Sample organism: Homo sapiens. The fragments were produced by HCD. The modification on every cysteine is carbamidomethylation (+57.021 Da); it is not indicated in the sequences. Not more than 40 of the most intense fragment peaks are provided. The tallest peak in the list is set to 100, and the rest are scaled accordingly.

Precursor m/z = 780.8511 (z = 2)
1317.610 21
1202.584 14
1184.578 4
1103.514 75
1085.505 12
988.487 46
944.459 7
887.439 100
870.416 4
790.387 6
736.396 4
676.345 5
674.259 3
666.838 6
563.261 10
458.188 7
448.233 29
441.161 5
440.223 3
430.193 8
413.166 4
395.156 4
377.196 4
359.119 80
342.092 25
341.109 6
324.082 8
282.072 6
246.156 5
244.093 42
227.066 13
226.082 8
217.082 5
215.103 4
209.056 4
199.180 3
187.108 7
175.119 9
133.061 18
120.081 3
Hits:
1. DQDVDTPNLDAMAR [firm, 99%]
Formula: C62H101N19O26S; Calculated mass: 1559.6886 Da; Matched intensity: 89%; Bonds covered: 12 of 13; Protein match: Ectonucleotide pyrophosphatase/phosphodiesterase family member 7 (ENPP7, Q6UWV6); Position in protein: 46-59; Organism: Homo sapiens; Observed mass: 1559.688 Da; Residues whose order the peaks leave open: D1-Q2
Assigned peaks:
175.119  y1
246.156  y2
377.196  y3
448.233  y4
563.261  y5
676.345  y6
790.387  y7
887.439  y8
988.487  y9
1103.514  y10
1202.584  y11
1317.610  y12
244.093  b2
359.119  b3
458.188  b4
674.259  b6
870.416  y8-NH3
1085.505  y10-H2O
1184.578  y11-H2O
226.082  b2-H2O
227.066  b2-NH3
341.109  b3-H2O
342.092  b3-NH3
441.161  b4-NH3
430.193  a4
187.108  int(DV-CO)
215.103  int(DV)
217.082  int(DT)